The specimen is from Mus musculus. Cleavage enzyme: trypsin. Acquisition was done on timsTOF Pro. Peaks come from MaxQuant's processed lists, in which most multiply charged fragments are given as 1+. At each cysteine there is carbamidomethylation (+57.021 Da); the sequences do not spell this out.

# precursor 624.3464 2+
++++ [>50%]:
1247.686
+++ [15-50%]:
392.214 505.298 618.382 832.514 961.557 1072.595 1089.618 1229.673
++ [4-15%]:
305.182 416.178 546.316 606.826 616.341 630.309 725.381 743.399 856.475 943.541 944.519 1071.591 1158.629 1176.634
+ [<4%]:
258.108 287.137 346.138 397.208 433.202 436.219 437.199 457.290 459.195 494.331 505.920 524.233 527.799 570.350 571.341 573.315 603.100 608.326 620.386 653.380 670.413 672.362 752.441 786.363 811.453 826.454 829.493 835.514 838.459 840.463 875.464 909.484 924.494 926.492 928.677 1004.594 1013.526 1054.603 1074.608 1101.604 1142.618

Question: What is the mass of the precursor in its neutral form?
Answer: (m/z − 1.00728) × 2 = 1246.678 Da.

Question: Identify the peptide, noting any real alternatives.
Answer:
1. ASQEK(+86.04)LISSAK	90%

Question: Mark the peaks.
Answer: 258.108 [QE internal], 287.137 [b3], 305.182 [y3], 392.214 [y4], 416.178 [b4], 505.298 [y5], 570.350 [EK(+86.04)LI internal], 618.382 [y6], 630.309 [b5], 725.381 [b6-H2O], 743.399 [b6], 832.514 [y7], 838.459 [b7-H2O], 856.475 [b7], 943.541 [y8-H2O], 961.557 [y8], 1072.595 [y9-NH3], 1089.618 [y9], 1158.629 [y10-H2O], 1247.686 [p]

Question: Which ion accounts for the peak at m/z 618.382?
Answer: m/z 618.382: y6, the last 6 residues (LISSAK), charge 1+.

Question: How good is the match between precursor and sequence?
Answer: Expected m/z 624.3457; deviation +1.1 ppm.